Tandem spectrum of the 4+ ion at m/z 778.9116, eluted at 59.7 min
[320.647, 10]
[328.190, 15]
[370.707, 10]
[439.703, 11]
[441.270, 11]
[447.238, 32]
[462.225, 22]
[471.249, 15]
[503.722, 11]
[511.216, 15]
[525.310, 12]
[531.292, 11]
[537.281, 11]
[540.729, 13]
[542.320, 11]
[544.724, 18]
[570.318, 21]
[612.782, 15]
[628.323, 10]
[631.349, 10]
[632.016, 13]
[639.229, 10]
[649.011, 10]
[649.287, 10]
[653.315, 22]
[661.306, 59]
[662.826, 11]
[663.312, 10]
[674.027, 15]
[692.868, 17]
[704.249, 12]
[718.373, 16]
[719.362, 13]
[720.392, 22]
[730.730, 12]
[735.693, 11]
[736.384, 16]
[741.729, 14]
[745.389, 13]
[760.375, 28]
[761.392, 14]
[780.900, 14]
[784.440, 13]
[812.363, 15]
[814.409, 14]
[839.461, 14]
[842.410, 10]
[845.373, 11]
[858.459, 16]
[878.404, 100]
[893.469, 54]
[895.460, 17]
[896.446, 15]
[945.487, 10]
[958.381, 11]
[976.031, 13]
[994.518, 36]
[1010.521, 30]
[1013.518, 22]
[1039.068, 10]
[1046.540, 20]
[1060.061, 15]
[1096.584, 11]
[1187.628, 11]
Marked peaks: 531.292 y4, 893.469 y8, 447.238 y8^2, 994.518 y9 +T, 718.373 y13^2, 1039.068 y19^2, 730.730 y20^3 +L, 661.306 b6, 760.375 b7 +V, 462.225 b8^2 +Y, 839.461 b15^2, 1010.521 b18^2 +PNM, 674.027 b18^3, 1060.061 b19^2 +V, 1187.628 b22^2 +TPG, 653.315 b12-H2O^2
Suggested sequence: ALSDHHVYLEGTLLKPNMVTPGHAC[Propionamide]PIK, 90%
Mods: propionamide on C25; Elemental formula: C139H222N38O39S2; Theoretical neutral mass: 3111.5998 Da; Stretches of unproven order: A1-H6, E10-K15, P16-M18, P21-G22, H23-A24, C25-K28

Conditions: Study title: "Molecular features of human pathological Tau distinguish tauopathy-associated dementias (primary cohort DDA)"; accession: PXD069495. This sample is of Homo sapiens origin. Peptides were produced with trypsin as the protease. MS instrument: timsTOF Pro.